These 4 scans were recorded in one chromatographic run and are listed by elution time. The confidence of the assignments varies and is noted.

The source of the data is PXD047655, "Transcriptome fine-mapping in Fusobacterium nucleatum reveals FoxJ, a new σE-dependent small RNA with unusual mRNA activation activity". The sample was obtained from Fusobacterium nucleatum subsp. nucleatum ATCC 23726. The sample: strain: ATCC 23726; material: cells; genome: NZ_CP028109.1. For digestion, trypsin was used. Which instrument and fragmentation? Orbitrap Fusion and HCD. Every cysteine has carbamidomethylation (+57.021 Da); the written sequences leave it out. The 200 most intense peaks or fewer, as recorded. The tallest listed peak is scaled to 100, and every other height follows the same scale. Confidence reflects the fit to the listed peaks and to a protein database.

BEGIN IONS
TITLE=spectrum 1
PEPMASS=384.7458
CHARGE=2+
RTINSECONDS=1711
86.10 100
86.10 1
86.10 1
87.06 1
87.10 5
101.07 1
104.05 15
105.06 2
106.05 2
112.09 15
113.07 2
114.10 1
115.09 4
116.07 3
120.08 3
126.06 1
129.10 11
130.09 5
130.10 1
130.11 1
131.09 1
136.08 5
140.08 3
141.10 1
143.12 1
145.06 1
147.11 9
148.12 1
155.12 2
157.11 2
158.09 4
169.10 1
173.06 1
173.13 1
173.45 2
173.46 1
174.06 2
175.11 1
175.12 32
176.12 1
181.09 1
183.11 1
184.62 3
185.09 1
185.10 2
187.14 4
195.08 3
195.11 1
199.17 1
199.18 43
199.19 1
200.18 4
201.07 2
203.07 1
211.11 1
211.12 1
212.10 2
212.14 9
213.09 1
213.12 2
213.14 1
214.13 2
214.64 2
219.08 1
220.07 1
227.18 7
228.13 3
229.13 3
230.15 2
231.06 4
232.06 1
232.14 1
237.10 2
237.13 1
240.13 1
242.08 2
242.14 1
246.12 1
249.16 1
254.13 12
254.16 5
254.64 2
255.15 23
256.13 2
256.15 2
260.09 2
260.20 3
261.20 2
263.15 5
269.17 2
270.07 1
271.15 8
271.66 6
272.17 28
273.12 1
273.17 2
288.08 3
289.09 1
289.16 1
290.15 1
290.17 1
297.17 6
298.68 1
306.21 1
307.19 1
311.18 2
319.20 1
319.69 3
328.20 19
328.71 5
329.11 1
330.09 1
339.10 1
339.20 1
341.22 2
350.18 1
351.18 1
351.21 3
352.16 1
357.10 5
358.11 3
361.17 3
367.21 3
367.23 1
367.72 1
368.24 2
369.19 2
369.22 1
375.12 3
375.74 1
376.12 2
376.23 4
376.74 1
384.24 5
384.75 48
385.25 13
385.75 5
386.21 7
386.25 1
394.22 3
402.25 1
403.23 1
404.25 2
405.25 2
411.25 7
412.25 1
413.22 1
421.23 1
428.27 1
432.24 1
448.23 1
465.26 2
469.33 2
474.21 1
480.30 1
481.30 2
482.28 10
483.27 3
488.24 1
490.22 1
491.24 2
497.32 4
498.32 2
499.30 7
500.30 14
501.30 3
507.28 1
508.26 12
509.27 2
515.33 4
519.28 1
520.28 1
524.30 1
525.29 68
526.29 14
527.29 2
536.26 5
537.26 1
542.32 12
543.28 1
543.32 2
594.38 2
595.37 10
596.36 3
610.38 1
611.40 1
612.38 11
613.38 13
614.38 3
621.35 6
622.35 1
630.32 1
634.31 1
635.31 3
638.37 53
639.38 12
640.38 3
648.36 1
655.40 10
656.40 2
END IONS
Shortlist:
* RIGLGPR | very likely, 85%
Mods: none; Calculated mass: 767.4766 Da; Mass error: +0.6 ppm; Backbone bonds with an ion: 4 of 6; Protein: Peptidase S8/S53 domain-containing protein (HMPREF0397_1075, D5RCZ0); Taxon: Fusobacterium nucleatum; Observed mass: 767.477 Da; Specificity: one end was not made by the enzyme
Fragment annotation: 86.10: imm L/I; 384.75: precursor²⁺; 175.12: y1; 272.17: y2; 255.15: y2-NH3; 112.09: imm R-NH3; 385.25: precursor²⁺ isotope; 612.38: y6; 212.14: b4-NH3²⁺; 499.30: y5; 385.75: precursor²⁺ 2nd isotope; 254.16: y2-H2O; 158.09: y1-NH3; 376.23: precursor-NH3²⁺; 497.32: b5; 228.13: int(GLG); 157.11: y1-H2O; 273.17: y2 isotope; 594.38: b6; 469.33: a5; 256.15: y2-NH3 isotope; 341.22: int(IGLG); 176.12: y1 isotope; 480.30: b5-NH3; 386.25: precursor²⁺ 3rd isotope; 375.74: precursor-H2O²⁺; 376.74: precursor-NH3²⁺ isotope; 249.16: b5²⁺

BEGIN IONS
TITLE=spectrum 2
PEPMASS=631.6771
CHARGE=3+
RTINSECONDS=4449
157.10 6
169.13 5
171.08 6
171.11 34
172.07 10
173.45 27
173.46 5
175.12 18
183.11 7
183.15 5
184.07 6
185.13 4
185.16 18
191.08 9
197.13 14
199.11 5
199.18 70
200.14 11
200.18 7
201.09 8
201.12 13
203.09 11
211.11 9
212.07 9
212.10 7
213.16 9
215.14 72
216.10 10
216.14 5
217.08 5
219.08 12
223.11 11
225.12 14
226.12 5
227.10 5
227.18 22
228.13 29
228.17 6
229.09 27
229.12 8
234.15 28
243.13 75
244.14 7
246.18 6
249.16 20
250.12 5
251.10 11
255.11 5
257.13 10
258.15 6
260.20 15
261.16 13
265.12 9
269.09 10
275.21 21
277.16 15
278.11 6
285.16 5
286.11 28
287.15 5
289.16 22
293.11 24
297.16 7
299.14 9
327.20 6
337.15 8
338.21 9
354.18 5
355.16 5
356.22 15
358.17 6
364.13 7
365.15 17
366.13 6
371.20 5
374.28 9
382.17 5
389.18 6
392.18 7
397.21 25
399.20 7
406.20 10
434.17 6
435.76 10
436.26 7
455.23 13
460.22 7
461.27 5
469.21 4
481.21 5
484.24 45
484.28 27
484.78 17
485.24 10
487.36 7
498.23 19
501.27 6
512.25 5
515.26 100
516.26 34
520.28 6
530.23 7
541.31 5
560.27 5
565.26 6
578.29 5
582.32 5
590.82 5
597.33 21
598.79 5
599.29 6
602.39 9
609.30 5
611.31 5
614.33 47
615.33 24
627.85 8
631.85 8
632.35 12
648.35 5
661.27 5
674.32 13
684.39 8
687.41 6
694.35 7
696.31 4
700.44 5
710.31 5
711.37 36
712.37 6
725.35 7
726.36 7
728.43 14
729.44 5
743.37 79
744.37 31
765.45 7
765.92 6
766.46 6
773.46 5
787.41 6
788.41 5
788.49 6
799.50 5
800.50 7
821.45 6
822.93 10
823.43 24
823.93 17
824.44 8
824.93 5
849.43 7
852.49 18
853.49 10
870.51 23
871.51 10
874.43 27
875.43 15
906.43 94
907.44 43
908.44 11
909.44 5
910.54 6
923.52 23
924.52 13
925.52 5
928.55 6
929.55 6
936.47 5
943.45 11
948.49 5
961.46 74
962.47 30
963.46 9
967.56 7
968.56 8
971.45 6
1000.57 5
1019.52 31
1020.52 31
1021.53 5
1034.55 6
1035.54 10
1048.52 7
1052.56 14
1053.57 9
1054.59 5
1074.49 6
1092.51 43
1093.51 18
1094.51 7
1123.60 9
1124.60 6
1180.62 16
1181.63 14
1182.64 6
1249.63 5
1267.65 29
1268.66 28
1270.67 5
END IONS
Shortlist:
* IINNGLSGAEASYDLVKK isolated at M+1 | very likely, 85%
Mods: none; Calculated mass: 1891.0051 Da; Backbone bonds with an ion: 12 of 17; Protein: UDP-N-acetylglucosamine 1-carboxyvinyltransferase (murA, Q8RIQ1); Taxon: Fusobacterium nucleatum; Observed mass: 1892.009 Da (M+1 peak)
Fragment annotation: 199.18: a2; 1267.65: y12; 1268.66: y12 isotope; 823.43: b9-NH3; 923.52: y8; 227.18: b2; 275.21: y2; 852.49: y7; 1180.62: y11; 1052.56: y9; 1181.63: y11 isotope; 924.52: y8 isotope; 853.49: y7 isotope; 1035.54: y9-NH3; 1123.60: y10; 1053.57: y9 isotope; 374.28: y3; 602.39: y5; 824.44: b9-NH3 isotope; 200.18: a2 isotope; 487.36: y4; 765.45: y6; 1182.64: y11 2nd isotope; 766.46: y6 isotope; 1034.55: y9-H2O; 1124.60: y10 isotope; 590.82: y11²⁺; 1249.63: y12-H2O; 925.52: y8 2nd isotope

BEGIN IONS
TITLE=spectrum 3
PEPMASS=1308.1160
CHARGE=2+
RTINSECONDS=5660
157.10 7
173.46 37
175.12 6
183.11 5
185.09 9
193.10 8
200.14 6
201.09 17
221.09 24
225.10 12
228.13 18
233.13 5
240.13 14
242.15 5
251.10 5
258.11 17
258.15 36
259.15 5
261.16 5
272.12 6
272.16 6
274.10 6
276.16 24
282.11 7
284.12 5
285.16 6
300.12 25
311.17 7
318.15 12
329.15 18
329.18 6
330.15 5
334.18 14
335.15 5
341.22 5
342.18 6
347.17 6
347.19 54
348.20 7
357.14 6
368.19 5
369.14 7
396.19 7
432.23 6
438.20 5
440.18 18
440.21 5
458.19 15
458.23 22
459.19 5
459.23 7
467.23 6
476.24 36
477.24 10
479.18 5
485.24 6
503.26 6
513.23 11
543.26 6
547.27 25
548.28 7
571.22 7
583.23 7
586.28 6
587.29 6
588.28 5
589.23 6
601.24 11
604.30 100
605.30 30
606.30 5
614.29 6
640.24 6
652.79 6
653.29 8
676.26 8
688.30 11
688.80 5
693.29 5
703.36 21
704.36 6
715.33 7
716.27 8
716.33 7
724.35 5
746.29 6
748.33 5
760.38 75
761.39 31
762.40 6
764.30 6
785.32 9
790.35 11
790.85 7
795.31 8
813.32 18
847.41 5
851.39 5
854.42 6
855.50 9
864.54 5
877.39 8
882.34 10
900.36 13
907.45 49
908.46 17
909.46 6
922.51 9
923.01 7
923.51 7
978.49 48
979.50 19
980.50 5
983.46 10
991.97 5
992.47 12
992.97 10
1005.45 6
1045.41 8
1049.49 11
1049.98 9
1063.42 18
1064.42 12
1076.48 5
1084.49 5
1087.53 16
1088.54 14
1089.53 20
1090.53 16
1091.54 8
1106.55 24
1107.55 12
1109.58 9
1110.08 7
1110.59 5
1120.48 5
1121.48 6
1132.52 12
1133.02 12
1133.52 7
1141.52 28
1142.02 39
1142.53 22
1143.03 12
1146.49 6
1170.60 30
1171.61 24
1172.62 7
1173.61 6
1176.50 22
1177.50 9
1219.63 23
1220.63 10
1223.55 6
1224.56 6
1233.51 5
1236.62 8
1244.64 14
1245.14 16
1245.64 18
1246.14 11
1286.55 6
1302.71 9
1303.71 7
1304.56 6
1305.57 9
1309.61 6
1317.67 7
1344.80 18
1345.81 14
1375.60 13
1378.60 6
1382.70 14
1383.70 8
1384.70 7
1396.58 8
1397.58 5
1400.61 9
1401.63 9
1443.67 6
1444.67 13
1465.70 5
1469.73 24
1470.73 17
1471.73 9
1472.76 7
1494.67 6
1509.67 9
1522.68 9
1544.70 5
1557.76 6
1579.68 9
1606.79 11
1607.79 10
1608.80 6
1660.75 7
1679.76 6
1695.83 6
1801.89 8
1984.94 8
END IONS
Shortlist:
* YGIPSN(deam)GTMSHSYIQAFGVGAEAEK | toss-up, 40%
Observed mass: 2614.217 Da
Fragment annotation: 604.30: y6; 760.38: y8; 347.19: y3; 907.45: y9; 978.49: y10; 1142.02: y22²⁺ isotope; 476.24: y4; 258.15: y2-H2O; 761.39: y8 isotope; 605.30: y6 isotope; 1141.52: y22²⁺; 300.12: int(PSN(deam)); 547.27: y5; 1469.73: y14; 1106.55: y11; 221.09: b2; 276.16: y2; 1219.63: y12; 1142.53: y22²⁺ 2nd isotope; 458.23: y4-H2O; 703.36: y7; 1089.53: y11-NH3; 979.50: y10 isotope; 228.13: int(VGA); 329.15: int(GAEA); 1470.73: y14 isotope; 258.11: int(GAE); 201.09: int(AE); 908.46: y9 isotope; 1090.53: y11-NH3 isotope; 458.19: int(PSN(deam)GT); 1382.70: y13; 334.18: b3; 1143.03: y22²⁺ 3rd isotope; 1107.55: y11 isotope; 225.10: int(SH); 1132.52: y22-H2O²⁺; 1133.02: y22-H2O²⁺ isotope; 992.47: y19²⁺ isotope; 1049.49: y20²⁺; 1606.79: y15; 477.24: y4 isotope; 992.97: y19²⁺ 2nd isotope; 983.46: y19-NH3²⁺; 1607.79: y15 isotope; 1220.63: y12 isotope; 1509.67: b14; 185.09: int(PS); 1049.98: y20²⁺ isotope; 1471.73: y14 2nd isotope; 1396.58: b13; 1091.54: y11-NH3 2nd isotope; 1383.70: y13 isotope; 193.10: a2; 1384.70: y13 2nd isotope; 348.20: y3 isotope; 157.10: int(GV); 548.28: y5 isotope; 1133.52: y22-H2O²⁺ 2nd isotope; 282.11: int(PSN(deam)-H2O); 459.23: y4-H2O isotope; 704.36: y7 isotope; 274.10: int(N(deam)GT); 586.28: y6-H2O; 357.14: int(PSN(deam)G); 909.46: y9 2nd isotope; 272.12: int(AEA); 1146.49: b11; 329.18: y3-H2O; 589.23: int(PSN(deam)GTM); 347.17: int(QAF); 1608.80: y15 2nd isotope; 285.16: int(GVGA); 762.40: y8 2nd isotope; 991.97: y19²⁺; 606.30: y6 2nd isotope; 980.50: y10 2nd isotope; 251.10: int(SY); 1397.58: b13 isotope; 1084.49: y21-NH3²⁺; 242.15: int(IQ); 459.19: int(PSN(deam)GT) isotope; 847.41: y16²⁺; 330.15: int(GAEA) isotope; 259.15: y2-H2O isotope

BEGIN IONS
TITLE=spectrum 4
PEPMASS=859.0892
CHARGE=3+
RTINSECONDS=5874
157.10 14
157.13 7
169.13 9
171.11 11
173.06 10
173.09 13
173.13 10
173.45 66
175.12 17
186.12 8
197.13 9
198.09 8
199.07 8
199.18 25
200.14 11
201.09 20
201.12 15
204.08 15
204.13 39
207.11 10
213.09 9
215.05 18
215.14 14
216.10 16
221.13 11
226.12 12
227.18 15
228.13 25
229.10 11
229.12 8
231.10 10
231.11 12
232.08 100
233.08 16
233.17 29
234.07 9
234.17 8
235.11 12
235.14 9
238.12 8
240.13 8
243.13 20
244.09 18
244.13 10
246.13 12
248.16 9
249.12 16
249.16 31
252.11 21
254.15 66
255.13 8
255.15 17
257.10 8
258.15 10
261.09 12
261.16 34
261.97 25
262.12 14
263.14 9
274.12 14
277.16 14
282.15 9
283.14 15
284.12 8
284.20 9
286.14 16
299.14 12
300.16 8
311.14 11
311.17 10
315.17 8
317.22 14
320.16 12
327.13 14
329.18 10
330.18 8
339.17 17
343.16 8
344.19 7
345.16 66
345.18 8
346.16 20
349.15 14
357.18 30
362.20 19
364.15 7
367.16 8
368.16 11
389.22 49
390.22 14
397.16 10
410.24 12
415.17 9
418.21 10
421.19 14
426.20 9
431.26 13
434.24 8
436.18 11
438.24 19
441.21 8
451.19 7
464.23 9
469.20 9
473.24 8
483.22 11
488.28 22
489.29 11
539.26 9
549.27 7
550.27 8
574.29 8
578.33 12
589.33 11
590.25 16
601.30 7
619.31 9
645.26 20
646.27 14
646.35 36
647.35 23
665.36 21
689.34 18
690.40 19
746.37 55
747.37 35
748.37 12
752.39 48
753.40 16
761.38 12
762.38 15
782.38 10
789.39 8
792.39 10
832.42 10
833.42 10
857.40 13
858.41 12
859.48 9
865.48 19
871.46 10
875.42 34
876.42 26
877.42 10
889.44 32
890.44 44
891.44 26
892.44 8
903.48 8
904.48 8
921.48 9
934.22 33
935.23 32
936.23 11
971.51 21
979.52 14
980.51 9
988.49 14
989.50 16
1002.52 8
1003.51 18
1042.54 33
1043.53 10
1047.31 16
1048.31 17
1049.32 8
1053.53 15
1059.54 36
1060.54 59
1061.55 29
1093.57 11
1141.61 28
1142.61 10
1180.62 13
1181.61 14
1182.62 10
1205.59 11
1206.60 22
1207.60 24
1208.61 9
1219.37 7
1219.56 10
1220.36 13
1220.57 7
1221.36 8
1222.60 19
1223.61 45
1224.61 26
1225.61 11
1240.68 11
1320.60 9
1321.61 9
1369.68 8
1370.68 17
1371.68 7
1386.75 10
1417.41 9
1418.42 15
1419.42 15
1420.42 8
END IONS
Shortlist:
* EAVGVYYVGN(deam)GGTVNNNLSSFNIGK isolated at M+1 | very likely, 85%
Mods: deamidation on N10; Calculated mass: 2573.2398 Da; Backbone bonds with an ion: 16 of 24; Protein: Autotransporter beta-domain protein (HMPREF0397_1159, D5RD74); Taxon: Fusobacterium nucleatum; Observed mass: 2574.246 Da (M+1 peak)
Fragment annotation: 752.39: y7; 204.13: y2; 357.18: b4; 1207.60: y11; 665.36: y6; 201.09: b2; 865.48: y8; 438.24: b5-H2O; 339.17: b4-H2O; 753.40: y7 isotope; 979.52: y9; 317.22: y3; 173.09: a2; 431.26: y4; 761.38: y15²⁺; 578.33: y5; 1093.57: y10; 782.38: b7; 329.18: a4; 1208.61: y11 isotope; 619.31: b6; 282.15: b3-H2O; 300.16: b3; 186.12: y2-H2O; 601.30: b6-H2O